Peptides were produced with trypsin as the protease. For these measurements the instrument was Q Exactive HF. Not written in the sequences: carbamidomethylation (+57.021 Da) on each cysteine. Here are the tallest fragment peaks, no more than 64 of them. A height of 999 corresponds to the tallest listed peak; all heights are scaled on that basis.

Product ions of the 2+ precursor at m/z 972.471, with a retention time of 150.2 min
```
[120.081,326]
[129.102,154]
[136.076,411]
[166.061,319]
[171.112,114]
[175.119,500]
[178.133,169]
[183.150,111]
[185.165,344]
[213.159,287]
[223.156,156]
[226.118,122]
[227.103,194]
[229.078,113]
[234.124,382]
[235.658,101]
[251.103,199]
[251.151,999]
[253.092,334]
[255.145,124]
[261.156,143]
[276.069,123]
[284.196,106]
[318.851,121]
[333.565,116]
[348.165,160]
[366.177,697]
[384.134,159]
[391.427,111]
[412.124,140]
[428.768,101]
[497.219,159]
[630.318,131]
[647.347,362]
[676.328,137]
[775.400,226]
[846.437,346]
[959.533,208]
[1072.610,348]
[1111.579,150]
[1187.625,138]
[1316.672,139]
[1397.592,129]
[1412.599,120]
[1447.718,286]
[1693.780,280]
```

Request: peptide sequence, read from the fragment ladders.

Precursor record: m/z 972.471 | charge 2+ | neutral mass 1942.927 Da.

Beginning at water plus a proton (19.018), read the y ions from the C-terminus:
y1 175.119: +156.101 = R
y? 647.347: +472.228 = unidentified residues
y? 775.400: +128.053 = Q
y? 846.437: +71.037 = A
y? 959.533: +113.096 = L/I
y? 1072.610: +113.077 = L/I
y? 1187.625: +115.015 = D
y? 1316.672: +129.047 = E
y? 1447.718: +131.046 = M
y? 1693.780: +246.062 = a gap that may be D + M (this step gives no order)
From the final y ion to the whole peptide (MH+): 250.15 = a gap that may be H + L/I (this step gives no order)

b ladder as read from the N-terminus, with a proton (1.007) as the base:
b2 251.151: +250.144 = a gap that may be H + L/I (this step gives no order)
b3 366.177: +115.026 = D
b4 497.219: +131.042 = M

Combined: (250.144 Da)DMMEDLLAQ(472.228 Da)R. These steps give only the mass of each gap. L stands for leucine or isoleucine, which have the same mass.

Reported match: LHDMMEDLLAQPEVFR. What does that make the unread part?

250.144 = LH (calculated 250.143)
472.228 = PEVF (calculated 472.232)
Whole peptide: calculated 1942.928 Da, measured 1942.927.

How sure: confident, 99%
Peaks accounted for: 120.081 imm(F) | 175.119 y1+ | 223.156 a2+ | 226.118 internal QP | 227.103 internal PE | 251.151 b2+ | 253.092 internal HD | 348.165 b3-H2O+ | 366.177 b3+ | 384.134 internal HDM | 497.219 b4+ | 630.318 y5-NH3+ | 647.347 y5+ | 775.400 y6+ | 846.437 y7+ | 959.533 y8+ | 1072.610 y9+ | 1187.625 y10+ | 1316.672 y11+ | 1447.718 y12+ | 1693.780 y14+